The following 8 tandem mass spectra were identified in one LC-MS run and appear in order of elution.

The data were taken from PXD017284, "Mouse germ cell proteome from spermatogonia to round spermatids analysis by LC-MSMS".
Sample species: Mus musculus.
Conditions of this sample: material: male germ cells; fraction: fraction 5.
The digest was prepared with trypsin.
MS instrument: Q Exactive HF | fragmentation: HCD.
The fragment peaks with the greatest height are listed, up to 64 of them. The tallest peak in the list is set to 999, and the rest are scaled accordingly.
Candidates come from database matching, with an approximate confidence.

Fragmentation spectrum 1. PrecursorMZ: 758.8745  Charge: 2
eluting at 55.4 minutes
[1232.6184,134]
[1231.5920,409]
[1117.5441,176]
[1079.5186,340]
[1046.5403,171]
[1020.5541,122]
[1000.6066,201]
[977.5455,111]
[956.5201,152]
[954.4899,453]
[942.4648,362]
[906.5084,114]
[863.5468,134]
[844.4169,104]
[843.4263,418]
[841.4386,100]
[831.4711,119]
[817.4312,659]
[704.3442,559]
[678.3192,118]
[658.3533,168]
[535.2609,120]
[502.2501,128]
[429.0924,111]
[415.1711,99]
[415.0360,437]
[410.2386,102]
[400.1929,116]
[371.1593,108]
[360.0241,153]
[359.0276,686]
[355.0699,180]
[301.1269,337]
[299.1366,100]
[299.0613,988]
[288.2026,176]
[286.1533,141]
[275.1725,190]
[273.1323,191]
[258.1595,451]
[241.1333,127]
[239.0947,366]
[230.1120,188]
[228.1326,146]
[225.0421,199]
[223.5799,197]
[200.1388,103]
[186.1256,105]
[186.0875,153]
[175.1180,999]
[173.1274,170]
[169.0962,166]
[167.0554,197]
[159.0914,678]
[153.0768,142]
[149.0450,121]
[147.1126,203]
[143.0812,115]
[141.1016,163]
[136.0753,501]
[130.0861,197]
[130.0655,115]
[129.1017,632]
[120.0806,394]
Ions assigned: 175.1180 -> y1 +R; 704.3442 -> y6; 817.4312 -> y7 +L; 954.4899 -> y8 +H; 1117.5441 -> y9 +Y; 1231.5920 -> y10 +N; 286.1533 -> b2 +WV; 400.1929 -> b3 +N; 258.1595 -> a2; 415.1711 -> int. NYH; 136.0753 -> immonium Y; 159.0914 -> immonium W
Putative peptide: WVNYHLTNAGWR (99%)
Elemental formula: C71H97N21O17
Calculated mass: 1515.7371 Da
Error: -1.8 ppm
Share of listed intensity explained: 32%
Bond coverage: 6 of 11
Protein's organism: Mus musculus
Neutral mass: 1515.734 Da
Order taken from the database: W1-V2, T7-W11

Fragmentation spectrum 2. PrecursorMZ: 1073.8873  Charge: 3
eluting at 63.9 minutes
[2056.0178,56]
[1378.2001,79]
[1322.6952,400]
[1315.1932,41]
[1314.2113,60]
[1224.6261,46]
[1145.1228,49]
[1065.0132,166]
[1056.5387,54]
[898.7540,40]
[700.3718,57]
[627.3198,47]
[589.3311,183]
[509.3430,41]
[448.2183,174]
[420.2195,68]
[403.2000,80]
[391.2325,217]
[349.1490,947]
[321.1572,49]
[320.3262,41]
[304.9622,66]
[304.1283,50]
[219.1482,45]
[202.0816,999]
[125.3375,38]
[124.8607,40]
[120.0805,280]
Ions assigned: 391.2325 -> y3 +PFK; 589.3311 -> y5 +PT; 1056.5387 -> y9; 1224.6261 -> y11 +PA; 1322.6952 -> y24^2; 202.0816 -> b2 +SN; 349.1490 -> b3 +F; 448.2183 -> b4 +V; 1378.2001 -> y25-17^2; 321.1572 -> a3; 420.2195 -> a4; 120.0805 -> immonium F
Putative peptide: SNFVQPMQGEVIRPPLTTPAHTTQPTPFK (90%)
Elemental formula: C145H227N39O42S
Calculated mass: 3218.6547 Da
Error: -4.5 ppm
Share of listed intensity explained: 79%
Bond coverage: 8 of 28
Protein's organism: Mus musculus
Neutral mass: 3218.640 Da
Order taken from the database: S1-N2, P6-T18, P19-A20, H21-Q24, P25-T26, P27-K29

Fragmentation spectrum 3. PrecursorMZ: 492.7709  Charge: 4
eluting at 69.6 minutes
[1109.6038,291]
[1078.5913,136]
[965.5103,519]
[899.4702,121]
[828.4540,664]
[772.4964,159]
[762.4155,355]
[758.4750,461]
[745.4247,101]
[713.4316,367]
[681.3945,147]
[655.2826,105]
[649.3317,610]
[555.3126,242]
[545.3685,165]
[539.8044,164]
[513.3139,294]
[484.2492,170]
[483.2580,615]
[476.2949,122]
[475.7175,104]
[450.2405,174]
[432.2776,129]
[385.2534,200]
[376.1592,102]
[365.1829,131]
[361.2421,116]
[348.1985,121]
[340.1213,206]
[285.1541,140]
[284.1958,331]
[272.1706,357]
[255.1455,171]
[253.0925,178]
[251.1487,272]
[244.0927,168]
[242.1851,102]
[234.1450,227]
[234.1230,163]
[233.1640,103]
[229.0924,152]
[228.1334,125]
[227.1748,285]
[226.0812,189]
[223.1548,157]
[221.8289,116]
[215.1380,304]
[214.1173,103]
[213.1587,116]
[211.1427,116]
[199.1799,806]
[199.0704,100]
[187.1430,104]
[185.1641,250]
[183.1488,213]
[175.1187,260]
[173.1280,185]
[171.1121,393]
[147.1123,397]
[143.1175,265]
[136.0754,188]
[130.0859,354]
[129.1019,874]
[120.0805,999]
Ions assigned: 147.1123 -> y1 +K; 234.1450 -> y2 +S; 365.1829 -> y3 +M; 649.3317 -> y6 +GLN; 762.4155 -> y7 +I; 899.4702 -> y8 +H; 450.2405 -> y8^2; 1109.6038 -> y10 +PL; 555.3126 -> y10^2; 745.4247 -> b13^2; 129.1019 -> y1-18; 130.0859 -> y1-17; 215.1380 -> a2; 285.1541 -> int. GLN; 376.1592 -> int. NNF; 476.2949 -> int. KPLH; 120.0805 -> immonium F
Putative peptide: IENNFLKPLHIGLNMSK (99%)
Elemental formula: C89H146N24O24S
Calculated mass: 1967.0663 Da
Error: -6.0 ppm
Share of listed intensity explained: 34%
Bond coverage: 8 of 16
Protein's organism: Mus musculus
Neutral mass: 1967.054 Da
Order taken from the database: I1-K7, P8-L9, G12-L13
Another precursor seems to contribute: LGLLLHDSIQIPR/3 at m/z 492.29, with 171.1121 -> b2; 175.1187 -> y1; 272.1706 -> y2; 284.1958 -> b3; 385.2534 -> y3; 513.3139 -> y4; 713.4316 -> y6; 828.4540 -> y7; 965.5103 -> y8; 1078.5913 -> y9

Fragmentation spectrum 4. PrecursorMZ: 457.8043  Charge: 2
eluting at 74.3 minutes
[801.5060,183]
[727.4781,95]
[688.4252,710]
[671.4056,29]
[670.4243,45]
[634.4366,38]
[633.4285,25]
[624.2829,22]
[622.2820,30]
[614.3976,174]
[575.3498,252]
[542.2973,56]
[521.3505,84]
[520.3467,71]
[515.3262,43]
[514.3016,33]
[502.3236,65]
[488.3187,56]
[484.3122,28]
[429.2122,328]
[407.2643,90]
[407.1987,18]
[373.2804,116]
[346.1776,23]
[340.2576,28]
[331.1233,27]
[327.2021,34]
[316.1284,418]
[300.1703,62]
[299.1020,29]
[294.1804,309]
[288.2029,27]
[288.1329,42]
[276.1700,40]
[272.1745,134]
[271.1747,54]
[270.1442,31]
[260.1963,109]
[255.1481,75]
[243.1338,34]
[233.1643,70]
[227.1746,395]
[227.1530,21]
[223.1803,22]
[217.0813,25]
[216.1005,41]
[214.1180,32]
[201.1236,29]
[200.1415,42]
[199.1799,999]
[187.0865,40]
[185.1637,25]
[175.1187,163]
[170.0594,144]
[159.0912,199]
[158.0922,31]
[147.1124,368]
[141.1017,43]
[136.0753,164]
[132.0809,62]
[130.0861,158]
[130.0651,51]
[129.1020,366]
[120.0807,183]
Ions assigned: 175.1187 -> y1 +R; 288.2029 -> y2 +L; 488.3187 -> y4 +SL; 575.3498 -> y5 +S; 688.4252 -> y6 +L; 801.5060 -> y7 +L; 227.1746 -> b2 +IL; 340.2576 -> b3 +L; 158.0922 -> y1-17; 271.1747 -> y2-17; 670.4243 -> y6-18; 671.4056 -> y6-17; 199.1799 -> a2
Putative peptide: ILLSSLLR (95%)
Elemental formula: C42H79N11O11
Calculated mass: 913.5961 Da
Error: -2.2 ppm
Share of listed intensity explained: 38%
Bond coverage: 6 of 7
Neutral mass: 913.594 Da
Order taken from the database: S5-L6
Another precursor seems to contribute: YKDTNLLILFK/3 at m/z 456.60, with 147.1124 -> y1; 294.1804 -> y2; 407.2643 -> y3; 520.3467 -> y4; 622.2820 -> b5; 633.4285 -> y5

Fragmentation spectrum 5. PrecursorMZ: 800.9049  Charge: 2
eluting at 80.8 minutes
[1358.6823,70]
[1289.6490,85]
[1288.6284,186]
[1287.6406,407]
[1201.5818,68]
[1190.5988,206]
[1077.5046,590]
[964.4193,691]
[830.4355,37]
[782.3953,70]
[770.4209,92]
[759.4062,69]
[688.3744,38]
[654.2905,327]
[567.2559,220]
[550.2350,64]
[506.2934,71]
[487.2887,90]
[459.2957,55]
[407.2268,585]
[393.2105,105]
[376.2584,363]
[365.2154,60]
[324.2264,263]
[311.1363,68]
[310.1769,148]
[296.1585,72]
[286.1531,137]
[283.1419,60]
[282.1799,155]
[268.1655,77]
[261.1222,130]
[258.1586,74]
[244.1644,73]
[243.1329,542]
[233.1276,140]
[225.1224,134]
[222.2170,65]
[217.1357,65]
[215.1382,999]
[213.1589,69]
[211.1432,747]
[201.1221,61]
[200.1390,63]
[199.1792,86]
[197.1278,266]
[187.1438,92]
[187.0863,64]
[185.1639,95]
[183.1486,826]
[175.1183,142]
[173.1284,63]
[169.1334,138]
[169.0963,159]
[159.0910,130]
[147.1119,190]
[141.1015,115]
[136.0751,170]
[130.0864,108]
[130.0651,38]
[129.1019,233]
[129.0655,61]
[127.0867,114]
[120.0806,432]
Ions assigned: 147.1119 -> y1 +K; 310.1769 -> y2 +Y; 407.2268 -> y3 +P; 567.2559 -> y4 +C(+57.02); 654.2905 -> y5 +S; 964.4193 -> y7 +YF; 1077.5046 -> y8 +L; 1190.5988 -> y9 +L; 1287.6406 -> y10 +P; 1358.6823 -> y11 +A; 243.1329 -> b2 +EL; 129.1019 -> y1-18; 130.0864 -> y1-17; 550.2350 -> y4-17; 225.1224 -> b2-18; 296.1585 -> b3-18; 393.2105 -> b4-18; 506.2934 -> b5-18; 215.1382 -> a2; 141.1015 -> int. AP-28; 169.0963 -> int. AP; 183.1486 -> int. PL-28; 211.1432 -> int. PL; 233.1276 -> int. PY-28; 261.1222 -> int. PY; 282.1799 -> int. LAP; 283.1419 -> int. YF-28; 311.1363 -> int. YF; 324.2264 -> int. PLL; 487.2887 -> int. PLLY; 120.0806 -> immonium F; 136.0751 -> immonium Y
Putative peptide: ELAPLLYFSC(+57.02)PYK (99%)
Elemental formula: C77H113N15O20S
Calculated mass: 1599.8007 Da
Error: -3.4 ppm
Share of listed intensity explained: 75%
Bond coverage: 10 of 12
Protein's organism: Mus musculus
Neutral mass: 1599.795 Da
Order taken from the database: E1-L2, Y7-F8

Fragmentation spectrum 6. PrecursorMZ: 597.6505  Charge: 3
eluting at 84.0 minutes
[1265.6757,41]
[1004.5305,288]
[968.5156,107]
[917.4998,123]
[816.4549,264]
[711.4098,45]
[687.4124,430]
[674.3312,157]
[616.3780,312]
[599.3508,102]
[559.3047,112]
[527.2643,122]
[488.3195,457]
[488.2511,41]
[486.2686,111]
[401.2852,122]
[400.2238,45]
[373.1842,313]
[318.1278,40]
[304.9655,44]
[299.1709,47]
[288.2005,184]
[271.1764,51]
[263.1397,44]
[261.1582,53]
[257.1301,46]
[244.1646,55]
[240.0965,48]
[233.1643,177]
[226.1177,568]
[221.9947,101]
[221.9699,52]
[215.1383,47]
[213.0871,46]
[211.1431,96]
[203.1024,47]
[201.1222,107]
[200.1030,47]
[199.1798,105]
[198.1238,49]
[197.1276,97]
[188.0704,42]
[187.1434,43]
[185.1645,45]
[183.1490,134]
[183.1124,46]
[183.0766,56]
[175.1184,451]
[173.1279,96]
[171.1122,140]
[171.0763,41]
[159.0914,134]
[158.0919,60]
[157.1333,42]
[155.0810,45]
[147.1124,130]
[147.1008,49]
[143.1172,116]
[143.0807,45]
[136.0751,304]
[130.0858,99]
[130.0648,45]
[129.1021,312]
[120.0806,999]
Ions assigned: 175.1184 -> y1 +R; 288.2005 -> y2 +L; 401.2852 -> y3 +L; 488.3195 -> y4 +S; 616.3780 -> y5 +Q; 687.4124 -> y6 +A; 816.4549 -> y7 +E; 917.4998 -> y8 +T; 1004.5305 -> y9 +S; 559.3047 -> y10^2 +L; 171.1122 -> b2 +LG; 527.2643 -> b5 +MPQ; 674.3312 -> b6 +F; 158.0919 -> y1-17; 271.1764 -> y2-17; 599.3508 -> y5-17; 400.2238 -> y7-17^2; 143.1172 -> a2; 173.1279 -> int. LS-28; 183.1124 -> int. LS-18; 198.1238 -> int. PQ-28; 200.1030 -> int. AQ; 201.1222 -> int. LS; 226.1177 -> int. PQ; 233.1643 -> int. FL-28; 261.1582 -> int. FL; 318.1278 -> int. STE; 373.1842 -> int. PQF; 486.2686 -> int. PQFL; 120.0806 -> immonium F
Putative peptide: LGMPQFLSTEAQSLLR (99%)
Elemental formula: C79H131N21O24S
Calculated mass: 1789.9397 Da
Error: -5.6 ppm
Share of listed intensity explained: 70%
Bond coverage: 12 of 15
Protein's organism: Mus musculus
Neutral mass: 1789.930 Da
Order taken from the database: L1-G2, M3-Q5

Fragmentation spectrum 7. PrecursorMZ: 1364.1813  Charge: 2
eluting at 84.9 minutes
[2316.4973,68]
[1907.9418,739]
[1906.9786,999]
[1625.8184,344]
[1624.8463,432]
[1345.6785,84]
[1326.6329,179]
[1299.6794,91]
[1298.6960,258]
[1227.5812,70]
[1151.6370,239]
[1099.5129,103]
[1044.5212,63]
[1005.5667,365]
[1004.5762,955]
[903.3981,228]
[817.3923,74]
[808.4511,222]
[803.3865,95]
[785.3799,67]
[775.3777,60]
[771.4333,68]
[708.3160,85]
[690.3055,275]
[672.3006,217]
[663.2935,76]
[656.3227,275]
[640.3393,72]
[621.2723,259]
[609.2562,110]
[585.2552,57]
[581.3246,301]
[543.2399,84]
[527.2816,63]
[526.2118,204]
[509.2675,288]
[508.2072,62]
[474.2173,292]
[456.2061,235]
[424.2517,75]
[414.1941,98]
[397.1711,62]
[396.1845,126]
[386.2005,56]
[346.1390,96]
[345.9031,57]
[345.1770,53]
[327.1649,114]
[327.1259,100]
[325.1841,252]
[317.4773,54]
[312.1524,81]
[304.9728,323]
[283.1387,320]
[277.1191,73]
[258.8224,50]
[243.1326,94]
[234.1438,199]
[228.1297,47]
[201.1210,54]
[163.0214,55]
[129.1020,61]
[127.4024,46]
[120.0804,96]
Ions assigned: 234.1438 -> y2 +SK; 581.3246 -> y5 +SFI; 808.4511 -> y7 +QV; 1004.5762 -> y9 +PV; 1151.6370 -> y10 +F; 1298.6960 -> y11 +F; 1624.8463 -> y14 +PND; 1906.9786 -> y17 +PGQ; 345.1770 -> b4; 474.2173 -> b5 +E; 708.3160 -> b7 +FS; 129.1020 -> y1-18; 327.1649 -> b4-18; 456.2061 -> b5-18; 690.3055 -> b7-18; 803.3865 -> b8-18; 201.1210 -> int. SL; 243.1326 -> int. LE; 277.1191 -> int. EF; 283.1387 -> int. PGQ; 325.1841 -> int. PVQ; 327.1259 -> int. PND; 424.2517 -> int. PVQV; 609.2562 -> int. PGQPND; 120.0804 -> immonium F
Putative peptide: SGSLEFSIPGQPNDFFPVQVSFISK (90%)
Elemental formula: C127H187N29O38
Calculated mass: 2726.3592 Da
Error: -4.1 ppm
Share of listed intensity explained: 53%
Bond coverage: 11 of 24
Protein's organism: Mus musculus
Neutral mass: 2726.348 Da
Order taken from the database: S1-L4, F6-S7, P9-Q11, P12-D14, P17-V18, Q19-V20, S21-I23, S24-K25

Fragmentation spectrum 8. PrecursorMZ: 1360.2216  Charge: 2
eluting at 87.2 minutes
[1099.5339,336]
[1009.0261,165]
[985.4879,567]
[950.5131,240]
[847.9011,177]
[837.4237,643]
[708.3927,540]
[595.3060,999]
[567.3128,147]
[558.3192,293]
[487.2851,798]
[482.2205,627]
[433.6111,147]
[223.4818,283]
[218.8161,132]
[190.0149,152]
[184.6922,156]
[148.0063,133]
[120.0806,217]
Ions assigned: 487.2851 -> y5; 558.3192 -> y6 +A; 985.4879 -> y10; 1099.5339 -> y11 +N; 482.2205 -> b4; 595.3060 -> b5 +L; 708.3927 -> b6 +L; 837.4237 -> b7 +E; 950.5131 -> b8 +L; 567.3128 -> a5
Putative peptide: (-17.03)-QIEQLLELLTTEILNPDSQAPSGVK (90%)
Elemental formula: C120H199N29O42
Calculated mass: 2718.4327 Da
Error: -1.5 ppm
Share of listed intensity explained: 77%
Bond coverage: 9 of 24
Protein's organism: Mus musculus
Neutral mass: 2718.429 Da
Order taken from the database: Q1-Q4, L9-L14, P16-Q19, P21-K25